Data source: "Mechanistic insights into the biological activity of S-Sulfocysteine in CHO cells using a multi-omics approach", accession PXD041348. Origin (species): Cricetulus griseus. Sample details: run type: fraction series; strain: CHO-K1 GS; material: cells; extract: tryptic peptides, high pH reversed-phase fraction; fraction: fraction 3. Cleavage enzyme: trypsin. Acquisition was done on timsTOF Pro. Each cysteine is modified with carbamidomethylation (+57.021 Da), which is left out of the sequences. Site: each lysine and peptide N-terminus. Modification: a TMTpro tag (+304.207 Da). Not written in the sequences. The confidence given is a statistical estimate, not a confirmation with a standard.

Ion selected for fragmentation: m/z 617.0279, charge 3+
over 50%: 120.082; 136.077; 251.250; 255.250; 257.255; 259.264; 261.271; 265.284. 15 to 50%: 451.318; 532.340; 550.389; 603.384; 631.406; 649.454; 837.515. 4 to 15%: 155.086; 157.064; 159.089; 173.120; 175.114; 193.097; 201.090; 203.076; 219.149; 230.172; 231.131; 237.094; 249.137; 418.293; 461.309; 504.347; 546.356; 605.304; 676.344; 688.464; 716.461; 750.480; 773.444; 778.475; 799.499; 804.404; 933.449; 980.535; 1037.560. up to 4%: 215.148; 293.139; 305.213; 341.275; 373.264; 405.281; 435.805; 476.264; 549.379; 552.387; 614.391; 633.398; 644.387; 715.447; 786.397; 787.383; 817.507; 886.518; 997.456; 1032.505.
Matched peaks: 451.318 y1 +K; 550.389 y2 +V; 649.454 y3 +V; 532.340 b2 +NL; 631.406 b3 +V; 778.475 b4 +F; 980.535 b6 +SD; 1037.560 b7 +G; 504.347 a2; 750.480 a4; 120.082 imm(F); 136.077 imm(Y); 305.213 whole tag
Candidate sequences: {"NLVFSDGYVVK": "99%"}
Monoisotopic mass: 1848.0642 Da; Share of listed intensity explained: 30%; Measured neutral mass: 1848.062 Da; Order not shown by the fragments: N1-L2, S5-D6
Another precursor seems to contribute: IQGLTVEQAEAVMR, 3+, precursor 617.01. Ions: 476.264 y4; 546.356 b2; 605.304 y5; 676.344 y6; 716.461 b4; 804.404 y7; 817.507 b5; 933.449 y8; 1032.505 y9